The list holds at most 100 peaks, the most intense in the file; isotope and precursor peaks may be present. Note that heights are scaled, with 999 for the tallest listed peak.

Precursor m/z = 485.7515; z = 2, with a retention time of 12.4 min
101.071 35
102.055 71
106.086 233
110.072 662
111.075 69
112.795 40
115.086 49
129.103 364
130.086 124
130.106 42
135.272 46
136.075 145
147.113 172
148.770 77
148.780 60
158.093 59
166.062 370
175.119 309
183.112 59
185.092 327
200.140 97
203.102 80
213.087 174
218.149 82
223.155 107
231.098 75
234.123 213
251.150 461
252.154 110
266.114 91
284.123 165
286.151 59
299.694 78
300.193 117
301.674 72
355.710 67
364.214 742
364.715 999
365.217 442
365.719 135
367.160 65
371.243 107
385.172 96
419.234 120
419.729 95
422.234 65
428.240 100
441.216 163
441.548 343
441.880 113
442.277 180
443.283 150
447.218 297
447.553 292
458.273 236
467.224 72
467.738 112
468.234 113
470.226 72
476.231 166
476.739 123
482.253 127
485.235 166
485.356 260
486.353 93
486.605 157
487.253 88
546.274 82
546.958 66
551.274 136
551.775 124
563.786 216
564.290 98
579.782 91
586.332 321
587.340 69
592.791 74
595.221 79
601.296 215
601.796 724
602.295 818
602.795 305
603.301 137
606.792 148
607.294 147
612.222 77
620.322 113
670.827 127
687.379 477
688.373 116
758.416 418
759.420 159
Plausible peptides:
- DPATQSPVR - 99%
PTMs: none | Error: +0.5 ppm | Share of listed intensity explained: 21% | Backbone bonds with an ion: 7 of 8 | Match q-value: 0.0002 | Protein: Outer membrane lipoprotein Slp, putative (VC_1987, Q9KQL1) | Taxon: Vibrio cholerae | Order not shown by the fragments: P7-V8
Peak assignments:
  687.379 y6
  758.416 y7
  185.092 a2
  586.332 y5
  175.119 y1
  458.273 y4
  213.087 b2
  485.235 int PATQS
  284.123 b3
  759.420 y7 isotope
  419.234 y8-H2O++
  371.243 y3
  428.240 y8++
  385.172 b4
  419.729 y8-NH3++
  266.114 b3-H2O
  587.340 y5 isotope
  367.160 b4-H2O
  158.093 y1-NH3
  101.071 immonium Q

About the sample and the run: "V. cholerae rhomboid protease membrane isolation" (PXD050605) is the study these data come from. In terms of species, the sample is from Vibrio cholerae O1 biovar El Tor str. N16961. Cells lysed by French Press, membranes pelleted by ultracentrifugation, SDS-PAGE gel cut into 10 bands, in-gel trypsin digestion, nanoLC-MS/MS on Orbitrap Fusion Lumos, data-dependent acquisition. Recorded for this sample: strain: N16961; material: membrane fraction; fraction: gel band 10. Cleaved with trypsin. Measurements were performed with Orbitrap Fusion Lumos as the instrument.